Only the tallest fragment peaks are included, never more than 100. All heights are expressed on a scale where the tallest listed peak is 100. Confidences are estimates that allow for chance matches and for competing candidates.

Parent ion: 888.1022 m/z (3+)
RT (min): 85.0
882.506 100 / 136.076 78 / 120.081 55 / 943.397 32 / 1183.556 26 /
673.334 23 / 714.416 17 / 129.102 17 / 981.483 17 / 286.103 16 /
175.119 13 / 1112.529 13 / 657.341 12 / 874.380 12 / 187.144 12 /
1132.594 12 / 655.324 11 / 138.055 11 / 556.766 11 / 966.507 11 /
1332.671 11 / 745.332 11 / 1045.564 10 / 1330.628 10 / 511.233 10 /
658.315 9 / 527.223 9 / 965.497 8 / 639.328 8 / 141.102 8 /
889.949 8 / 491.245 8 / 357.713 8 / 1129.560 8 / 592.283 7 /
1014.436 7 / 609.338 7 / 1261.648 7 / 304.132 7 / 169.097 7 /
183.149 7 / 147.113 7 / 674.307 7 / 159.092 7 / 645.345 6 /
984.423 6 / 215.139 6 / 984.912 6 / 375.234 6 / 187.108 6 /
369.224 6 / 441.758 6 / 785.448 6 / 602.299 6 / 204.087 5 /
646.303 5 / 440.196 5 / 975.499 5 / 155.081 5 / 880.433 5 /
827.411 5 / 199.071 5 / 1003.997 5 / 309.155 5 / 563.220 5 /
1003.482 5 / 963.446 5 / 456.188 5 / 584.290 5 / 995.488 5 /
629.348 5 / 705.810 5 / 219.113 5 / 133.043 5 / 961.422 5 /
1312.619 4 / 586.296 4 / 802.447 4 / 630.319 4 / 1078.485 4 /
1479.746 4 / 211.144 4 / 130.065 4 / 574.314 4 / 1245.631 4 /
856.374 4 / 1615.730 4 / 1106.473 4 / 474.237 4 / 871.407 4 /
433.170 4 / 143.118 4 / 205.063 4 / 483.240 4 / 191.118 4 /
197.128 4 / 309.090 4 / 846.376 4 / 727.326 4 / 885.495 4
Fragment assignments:
imm F 120.08
imm Y 136.08
int(AP-CO) 141.10
int(PG) 155.08
int(AP) 169.10
y1 175.12
int(PI-CO) 183.15
int(AF-CO) 191.12
b2 205.06
int(PI) 211.14
int(AF) 219.11
b3 304.13
int(PGPG) 309.16
y6(2+) 357.71
y3 375.23
int(PGPGM) 440.20
y8(2+) 441.76
b5 474.24
int(PGPGMA) 511.23
b7-H2O 584.29
b7 602.30
b8-CH4SO 609.34
b8-H2O 655.32
b8 673.33
y6 714.42
y7 785.45
b10 827.41
y8 882.51
b12 981.48
y19(2+) 995.49
y9 1045.56
b13 1112.53
y10 1132.59
b14 1183.56
y11 1261.65
b15-H2O 1312.62
b15 1330.63
y12 1332.67
y13 1479.75
Candidates, best first:
- M(+15.99)GVGLGAAPGPGMAFAESYPAPIETVR (secure)
Modifications: oxidation on M1
Elemental formula: C118H184N30O36S2
Theoretical neutral mass: 2661.2931 Da
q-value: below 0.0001
Observed mass: 2661.285 Da
Residues the ladder does not order: M1-G2, G4-L5, G6-A7, P9-G10, P11-G12, P22-E24, T25-V26

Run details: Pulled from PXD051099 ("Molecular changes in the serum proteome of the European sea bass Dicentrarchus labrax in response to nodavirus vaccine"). Taxon: Dicentrarchus labrax. Conditions of this sample: material: blood serum. Digestion: trypsin. Instrument | Orbitrap Exploris 480.